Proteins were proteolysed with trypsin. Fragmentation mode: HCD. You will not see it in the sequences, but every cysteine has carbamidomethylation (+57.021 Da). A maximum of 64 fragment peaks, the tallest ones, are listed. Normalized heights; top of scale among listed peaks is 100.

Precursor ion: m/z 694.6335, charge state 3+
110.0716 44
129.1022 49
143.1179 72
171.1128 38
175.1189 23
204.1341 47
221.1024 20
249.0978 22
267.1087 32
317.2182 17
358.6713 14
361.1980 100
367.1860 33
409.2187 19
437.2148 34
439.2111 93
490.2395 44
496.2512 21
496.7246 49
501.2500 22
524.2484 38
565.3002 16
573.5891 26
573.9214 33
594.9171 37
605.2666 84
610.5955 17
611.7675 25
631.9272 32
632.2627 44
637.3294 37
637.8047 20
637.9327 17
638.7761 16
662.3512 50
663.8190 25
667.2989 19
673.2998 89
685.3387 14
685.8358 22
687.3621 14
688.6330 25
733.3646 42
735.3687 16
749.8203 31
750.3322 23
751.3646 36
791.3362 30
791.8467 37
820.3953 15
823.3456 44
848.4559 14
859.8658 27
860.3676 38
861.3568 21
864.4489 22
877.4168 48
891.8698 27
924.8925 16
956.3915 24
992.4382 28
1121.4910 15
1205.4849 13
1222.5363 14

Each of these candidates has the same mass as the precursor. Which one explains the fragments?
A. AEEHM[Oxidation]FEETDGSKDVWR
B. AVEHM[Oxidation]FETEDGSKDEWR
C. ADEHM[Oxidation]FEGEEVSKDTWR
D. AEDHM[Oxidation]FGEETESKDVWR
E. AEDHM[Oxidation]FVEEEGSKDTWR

Final answer: B, AVEHM[Oxidation]FETEDGSKDEWR.

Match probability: 99%
Peaks accounted for:
110.07 imm. H
143.12 a2+
171.11 b2+
175.12 y1+
249.10 int. EH-H2O
267.11 int. EH
358.67 y5-NH3++
361.20 y2+
367.19 y5++
409.22 a4+
437.21 b4+
439.21 y7++
490.24 y3+
496.72 y8++
594.92 y14+++
605.27 y4+
611.77 y10++
637.93 y15+++
673.30 p-CH4SO+++
688.63 p-H2O+++
733.36 y5+
749.82 y12++
820.40 y6+
823.35 y13++
860.37 b7+
861.36 b15++
877.42 y7+
891.87 y14++
956.39 y15++
992.44 y8+
1121.49 y9+
1205.48 b10+
1222.54 y10+